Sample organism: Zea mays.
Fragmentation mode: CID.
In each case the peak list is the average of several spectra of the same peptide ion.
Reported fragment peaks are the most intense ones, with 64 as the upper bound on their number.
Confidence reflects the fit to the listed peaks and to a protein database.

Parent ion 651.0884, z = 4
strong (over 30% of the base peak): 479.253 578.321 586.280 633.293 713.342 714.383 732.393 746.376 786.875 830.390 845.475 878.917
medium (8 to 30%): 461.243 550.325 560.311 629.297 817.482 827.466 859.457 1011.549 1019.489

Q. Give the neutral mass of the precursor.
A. (m/z − 1.00728) × 4 = 2600.324 Da.

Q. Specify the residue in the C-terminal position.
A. R, that is, arginine.

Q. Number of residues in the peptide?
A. The peptide has 23 residues.

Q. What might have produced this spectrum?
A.
1. ELVHVPGIPSFPATHC(+57.02)ILPTMER, probability 99%

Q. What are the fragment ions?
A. 633.293 is y5 | 746.376 is y6 | 859.457 is y7 | 1019.489 is y8 | 629.297 is y10^2 | 713.342 is y12^2 | 786.875 is y13^2 | 830.390 is y14^2 | 878.917 is y15^2 | 586.280 is y15^3 | 479.253 is b4 | 578.321 is b5 | 732.393 is b7 | 845.475 is b8 | 461.243 is b4-H2O | 560.311 is b5-H2O | 714.383 is b7-H2O | 827.466 is b8-H2O | 1011.549 is b10-H2O | 550.325 is a5 | 817.482 is a8

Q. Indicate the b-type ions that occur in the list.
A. b4, b5, b7 and b8.

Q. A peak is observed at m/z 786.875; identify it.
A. The annotation at m/z 786.875 is y13^2, which stands for the last 13 residues (FPATHCILPTMER), charge 2+.

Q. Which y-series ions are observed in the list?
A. y5, y6, y7, y8, y10, y12, y13, y14 and y15.